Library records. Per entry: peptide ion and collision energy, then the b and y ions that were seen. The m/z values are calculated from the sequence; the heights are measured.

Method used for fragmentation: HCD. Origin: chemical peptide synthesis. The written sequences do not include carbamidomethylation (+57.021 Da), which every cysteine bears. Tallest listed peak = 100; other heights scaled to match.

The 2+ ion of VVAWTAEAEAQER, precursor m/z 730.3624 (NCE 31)
175.119 = 9 [y(1)+]; 199.144 = 77 [b(2)+]; 270.181 = 53 [b(3)+]; 304.162 = 6 [y(2)+]; 432.220 = 9 [y(3)+]; 456.261 = 9 [b(4)+]; 502.736 = 2 [y(9)++]; 503.257 = 26 [y(4)+]; 557.308 = 6 [b(5)+]; 595.775 = 5 [y(10)++]
628.345 = 2 [b(6)+]; 632.300 = 23 [y(5)+]; 703.337 = 41 [y(6)+]; 832.380 = 44 [y(7)+]; 903.417 = 73 [y(8)+]; 1004.464 = 100 [y(9)+]; 1190.544 = 31 [y(10)+]; 1261.581 = 43 [y(11)+]; 1360.649 = 2 [y(12)+]

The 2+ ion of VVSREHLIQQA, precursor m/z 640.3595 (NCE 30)
199.144 = 10 [b(2)+]; 218.114 = 32 [y(2)+]; 346.172 = 22 [y(3)+]; 354.693 = 21 [b(6)++]; 411.235 = 61 [b(7)++]; 459.256 = 22 [y(4)+]; 467.777 = 29 [b(8)++]; 531.806 = 94 [b(9)++]; 571.320 = 10 [b(5)+]; 590.825 = 10 [y(10)++]
595.836 = 65 [b(10)++]; 708.379 = 42 [b(6)+]; 709.399 = 18 [y(6)+]; 821.463 = 64 [b(7)+]; 934.547 = 100 [b(8)+]; 1062.605 = 50 [b(9)+]; 1081.575 = 17 [y(9)+]

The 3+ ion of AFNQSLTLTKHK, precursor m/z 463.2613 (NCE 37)
147.113 = 28 [y(1)+]; 219.113 = 30 [b(2)+]; 284.172 = 100 [y(2)+]; 364.227 = 4 [y(6)++]; 412.267 = 23 [y(3)+]; 513.314 = 51 [y(4)+]; 626.398 = 30 [y(5)+]; 727.446 = 59 [y(6)+]; 840.530 = 20 [y(7)+]; 927.562 = 47 [y(8)+]

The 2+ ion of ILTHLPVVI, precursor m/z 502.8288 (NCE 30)
132.102 = 69 [y(1)+]; 227.175 = 6 [b(2)+]; 231.170 = 41 [y(2)+]; 338.213 = 12 [b(6)++]; 387.747 = 6 [b(7)++]; 427.292 = 4 [y(4)+]; 437.281 = 3 [b(8)++]; 465.282 = 31 [b(4)+]; 578.366 = 89 [b(5)+]; 675.419 = 10 [b(6)+]
677.434 = 4 [y(6)+]; 774.487 = 100 [b(7)+]; 873.556 = 30 [b(8)+]

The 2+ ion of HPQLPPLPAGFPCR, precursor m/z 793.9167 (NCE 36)
175.119 = 10 [y(1)+]; 235.119 = 53 [b(2)+]; 363.178 = 9 [b(3)+]; 402.695 = 4 [y(7)++]; 432.202 = 7 [y(3)+]; 459.237 = 2 [y(8)++]; 476.262 = 11 [b(4)+]; 507.763 = 1 [y(9)++]; 556.289 = 29 [y(10)++]; 636.292 = 4 [y(5)+]
707.329 = 2 [y(6)+]; 804.382 = 25 [y(7)+]; 917.466 = 2 [y(8)+]; 1014.519 = 22 [y(9)+]; 1111.572 = 100 [y(10)+]; 1224.656 = 28 [y(11)+]; 1352.714 = 12 [y(12)+]; 1449.767 = 8 [y(13)+]

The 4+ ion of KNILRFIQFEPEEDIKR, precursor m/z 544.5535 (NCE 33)
175.119 = 100 [y(1)+]; 208.653 = 41 [y(3)++]; 266.166 = 12 [y(4)++]; 303.214 = 33 [y(2)+]; 330.687 = 10 [y(5)++]; 356.229 = 4 [b(3)+]; 416.298 = 41 [y(3)+]; 443.287 = 23 [b(7)++]; 443.735 = 91 [y(7)++]; 507.316 = 57 [b(8)++]
531.325 = 51 [y(4)+]; 580.851 = 36 [b(9)++]; 607.328 = 6 [y(14)+++]; 645.372 = 48 [b(10)++]; 660.367 = 64 [y(5)+]; 693.898 = 6 [b(11)++]; 758.420 = 6 [b(12)++]; 789.410 = 30 [y(6)+]; 886.463 = 72 [y(7)+]; 910.489 = 4 [y(14)++]
1013.625 = 6 [b(8)+]; 1015.505 = 4 [y(8)+]; 1289.736 = 4 [b(10)+]